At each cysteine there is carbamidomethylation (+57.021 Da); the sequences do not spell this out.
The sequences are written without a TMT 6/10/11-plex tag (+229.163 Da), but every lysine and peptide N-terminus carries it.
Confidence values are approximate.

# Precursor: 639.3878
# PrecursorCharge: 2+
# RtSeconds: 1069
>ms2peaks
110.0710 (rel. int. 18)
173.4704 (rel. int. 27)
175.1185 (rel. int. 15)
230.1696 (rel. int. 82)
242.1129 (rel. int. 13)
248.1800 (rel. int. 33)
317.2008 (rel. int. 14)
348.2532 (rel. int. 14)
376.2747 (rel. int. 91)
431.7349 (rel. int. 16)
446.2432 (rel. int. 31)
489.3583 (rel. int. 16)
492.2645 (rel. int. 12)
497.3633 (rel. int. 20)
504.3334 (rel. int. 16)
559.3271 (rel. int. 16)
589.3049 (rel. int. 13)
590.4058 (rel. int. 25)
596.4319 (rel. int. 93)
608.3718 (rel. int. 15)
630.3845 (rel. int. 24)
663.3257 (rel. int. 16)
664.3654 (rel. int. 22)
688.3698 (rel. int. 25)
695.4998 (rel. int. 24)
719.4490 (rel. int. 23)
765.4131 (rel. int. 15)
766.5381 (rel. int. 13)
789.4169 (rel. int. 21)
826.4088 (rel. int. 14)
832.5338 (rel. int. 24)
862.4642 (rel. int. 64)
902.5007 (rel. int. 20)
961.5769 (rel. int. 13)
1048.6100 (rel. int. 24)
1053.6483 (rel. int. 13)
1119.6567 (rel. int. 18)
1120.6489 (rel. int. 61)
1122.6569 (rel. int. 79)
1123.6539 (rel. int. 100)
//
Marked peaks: whole tag 230.1696; b1+ 317.2008; y1+ 376.2747; b2+ 446.2432; y2+ 489.3583; b3+ 559.3271; y3+ 590.4058; parent-H2O++ 630.3845; b4+ 688.3698; y4+ 719.4490; b5+ 789.4169; y5+ 832.5338; b6+ 902.5007; y6+ 961.5769
Rank 1: SEIETLK [99%]
Chemical formula: C51[13C]8H102N10[15N]2O18; Monoisotopic mass: 1276.7644 Da; Mass error: -2.6 ppm; From protein: Chromo domain-containing protein (CTHT_0028380, G0S7J6); Protein's organism: Chaetomium thermophilum; Observed mass: 1276.761 Da

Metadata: This sample is of Thermochaetoides thermophila origin. Sample details: strain: CGMCC 3.17990; material: mycelium; medium: CCM medium; time: 3 days growth; temperature: 30, 50 and 55 °C mixed in one TMT set; fraction: 11. Proteins were cut into peptides with trypsin. The instrument was Q Exactive Plus, and the fragmentation method was HCD.